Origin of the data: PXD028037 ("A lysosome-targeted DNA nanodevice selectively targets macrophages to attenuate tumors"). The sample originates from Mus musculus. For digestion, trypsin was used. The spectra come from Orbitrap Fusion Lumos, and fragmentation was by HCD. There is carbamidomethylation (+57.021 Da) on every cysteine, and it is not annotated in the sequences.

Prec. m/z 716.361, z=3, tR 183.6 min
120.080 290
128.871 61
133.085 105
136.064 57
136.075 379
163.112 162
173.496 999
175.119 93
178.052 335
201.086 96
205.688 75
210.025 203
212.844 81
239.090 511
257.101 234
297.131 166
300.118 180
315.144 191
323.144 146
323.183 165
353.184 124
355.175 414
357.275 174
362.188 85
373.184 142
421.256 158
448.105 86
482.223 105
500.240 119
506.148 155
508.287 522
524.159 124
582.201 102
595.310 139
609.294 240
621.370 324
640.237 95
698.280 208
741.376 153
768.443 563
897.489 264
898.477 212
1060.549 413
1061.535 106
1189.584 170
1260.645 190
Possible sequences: {"ESTVTLQQAEYEFLSFVR": 0.99}
Mods: none; Chemical formula: C97H147N23O32; Monoisotopic mass: 2146.0582 Da; Intensity explained: 40%; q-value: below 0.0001; Observed mass: 2146.061 Da; Order not shown by the fragments: E1-Q8, F16-V17
Peak assignments: [(768.443, "y6"), (508.287, "y4"), (1060.549, "y8"), (136.075, "immonium Y"), (621.370, "y5"), (120.080, "immonium F"), (897.489, "y7"), (1260.645, "y10"), (300.118, "b3-H2O"), (1189.584, "y9"), (421.256, "y3"), (741.376, "b7-H2O"), (595.310, "y9++"), (500.240, "b5-H2O"), (175.119, "y1")]